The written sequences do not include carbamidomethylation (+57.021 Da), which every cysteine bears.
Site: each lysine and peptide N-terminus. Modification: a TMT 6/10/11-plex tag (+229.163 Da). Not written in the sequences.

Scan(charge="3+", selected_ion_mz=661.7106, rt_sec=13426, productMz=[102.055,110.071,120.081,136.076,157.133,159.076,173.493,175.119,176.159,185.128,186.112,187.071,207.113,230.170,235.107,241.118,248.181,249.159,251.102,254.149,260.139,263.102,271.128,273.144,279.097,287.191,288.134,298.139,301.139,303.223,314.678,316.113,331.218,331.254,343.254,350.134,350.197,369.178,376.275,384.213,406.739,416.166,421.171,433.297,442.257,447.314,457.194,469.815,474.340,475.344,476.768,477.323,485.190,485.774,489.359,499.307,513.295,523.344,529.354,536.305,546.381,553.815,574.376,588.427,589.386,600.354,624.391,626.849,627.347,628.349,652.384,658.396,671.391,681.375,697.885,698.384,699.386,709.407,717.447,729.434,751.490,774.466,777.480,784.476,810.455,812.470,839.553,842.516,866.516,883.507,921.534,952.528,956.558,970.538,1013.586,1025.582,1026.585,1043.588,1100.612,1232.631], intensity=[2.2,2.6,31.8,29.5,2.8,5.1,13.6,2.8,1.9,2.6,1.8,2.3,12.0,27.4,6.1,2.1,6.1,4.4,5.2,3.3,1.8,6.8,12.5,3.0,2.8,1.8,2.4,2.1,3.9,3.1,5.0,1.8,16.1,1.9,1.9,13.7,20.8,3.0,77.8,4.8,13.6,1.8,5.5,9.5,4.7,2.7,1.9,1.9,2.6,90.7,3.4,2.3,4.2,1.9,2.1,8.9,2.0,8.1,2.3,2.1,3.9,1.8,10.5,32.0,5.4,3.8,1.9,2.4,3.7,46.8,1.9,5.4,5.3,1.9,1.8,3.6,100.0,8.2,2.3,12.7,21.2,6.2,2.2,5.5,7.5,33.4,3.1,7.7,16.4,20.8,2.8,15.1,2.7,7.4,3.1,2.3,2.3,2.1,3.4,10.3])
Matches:
  TPAEALASFDYIVK	firm
Molecular formula: C87[13C]8H149N17[15N]2O26 | Theoretical neutral mass: 1982.1130 Da | Error: -1.5 ppm | Bonds covered: 12 of 13 | Observed mass: 1982.110 Da
Explained peaks:
102.06,Imm-E
120.08,Imm-F
136.08,Imm-Y
157.13,int. AL-CO
159.08,int. AS
185.13,int. AL
207.11,int. SF-CO
230.17,intact tag
235.11,int. SF
251.10,int. DY-CO
263.10,int. FD
279.10,int. DY
298.14,int. PAE
303.22,a1+
331.22,b1+
350.13,int. SFD
369.18,int. PAEA
376.28,y1+
421.17,int. ASFD
475.34,y2+
499.31,b3+
588.43,y3+
600.35,a4+
628.35,b4+
671.39,a5+
681.38,b5-H2O+
699.39,b5+
751.49,y4+
784.48,a6+
812.47,b6+
866.52,y5+
883.51,b7+
952.53,b8-H2O+
970.54,b8+
1013.59,y6+
1100.61,y7+
1232.63,b10+

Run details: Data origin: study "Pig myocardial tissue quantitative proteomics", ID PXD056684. This one is from Sus scrofa domesticus. Digestion enzyme: trypsin. Instrument: Orbitrap Fusion (fragmentation by HCD).